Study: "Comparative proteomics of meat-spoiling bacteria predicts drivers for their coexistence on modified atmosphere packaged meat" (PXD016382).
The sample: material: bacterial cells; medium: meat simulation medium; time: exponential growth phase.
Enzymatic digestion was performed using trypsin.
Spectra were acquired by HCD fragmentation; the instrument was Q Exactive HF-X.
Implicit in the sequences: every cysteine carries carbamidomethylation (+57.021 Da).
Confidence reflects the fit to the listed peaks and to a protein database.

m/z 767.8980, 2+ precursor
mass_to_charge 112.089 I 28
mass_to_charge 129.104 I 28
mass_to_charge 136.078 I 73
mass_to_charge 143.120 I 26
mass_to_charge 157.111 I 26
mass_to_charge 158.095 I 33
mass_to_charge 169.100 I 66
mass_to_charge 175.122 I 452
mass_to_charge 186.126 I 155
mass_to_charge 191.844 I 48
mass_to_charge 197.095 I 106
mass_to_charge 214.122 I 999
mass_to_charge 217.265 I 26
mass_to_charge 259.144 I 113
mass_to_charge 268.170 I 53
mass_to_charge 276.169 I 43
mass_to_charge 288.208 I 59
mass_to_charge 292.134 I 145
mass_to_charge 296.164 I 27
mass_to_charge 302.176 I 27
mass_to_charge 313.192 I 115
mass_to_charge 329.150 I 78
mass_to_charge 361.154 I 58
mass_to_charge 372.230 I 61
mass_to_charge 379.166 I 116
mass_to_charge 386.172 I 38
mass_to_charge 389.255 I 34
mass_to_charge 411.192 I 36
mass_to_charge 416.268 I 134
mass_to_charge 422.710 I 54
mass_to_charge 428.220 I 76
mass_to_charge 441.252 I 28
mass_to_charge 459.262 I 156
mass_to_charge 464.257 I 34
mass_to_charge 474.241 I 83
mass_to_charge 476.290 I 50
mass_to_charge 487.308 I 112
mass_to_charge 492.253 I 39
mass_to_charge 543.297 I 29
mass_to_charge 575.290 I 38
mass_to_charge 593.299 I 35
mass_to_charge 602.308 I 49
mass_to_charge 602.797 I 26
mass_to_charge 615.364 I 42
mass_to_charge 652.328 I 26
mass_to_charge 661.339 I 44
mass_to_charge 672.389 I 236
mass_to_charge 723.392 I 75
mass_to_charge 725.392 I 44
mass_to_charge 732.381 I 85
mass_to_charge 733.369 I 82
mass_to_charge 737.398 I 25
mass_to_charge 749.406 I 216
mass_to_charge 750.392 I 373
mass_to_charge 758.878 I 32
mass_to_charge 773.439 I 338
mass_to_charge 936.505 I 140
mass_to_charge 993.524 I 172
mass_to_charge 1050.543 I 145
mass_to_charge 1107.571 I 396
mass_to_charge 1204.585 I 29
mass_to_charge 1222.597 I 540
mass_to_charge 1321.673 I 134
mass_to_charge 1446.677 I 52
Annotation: 175.122 (y_1 +R); 288.208 (y_2 +I); 416.268 (y_4 +GA); 487.308 (y_5 +A); 615.364 (y_6 +Q); 672.389 (y_7 +G); 773.439 (y_8 +T); 936.505 (y_9 +Y); 993.524 (y_10 +G); 1050.543 (y_11 +G); 1107.571 (y_12 +G); 1222.597 (y_13 +D); 1321.673 (y_14 +V); 661.339 (y_14++); 214.122 (b_2 +VN); 313.192 (b_3 +V); 428.220 (b_4 +D); 157.111 (y_1-H2O); 158.095 (y_1-NH3); 1204.585 (y_13-H2O); 602.797 (y_13-H2O++); 652.328 (y_14-H2O++); 197.095 (b_2-NH3); 296.164 (b_3-NH3); 411.192 (b_4-NH3); 186.126 (a_2); 329.150 (internal-NVD); 379.166 (internal-GGYT); 386.172 (internal-NVDG); 112.089 (imm R-NH3); 136.078 (imm Y)
Suggested sequence: VNVDGGGYTGQAGAIR
Confidence in the match: 0.99
Formula: C64H103N21O23; Monoisotopic mass: 1533.7536 Da; Intensity explained: 68%; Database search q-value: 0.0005; Protein's organism: Brochothrix thermosphacta; Neutral mass: 1533.781 Da; Peptide ends: one end was not made by the enzyme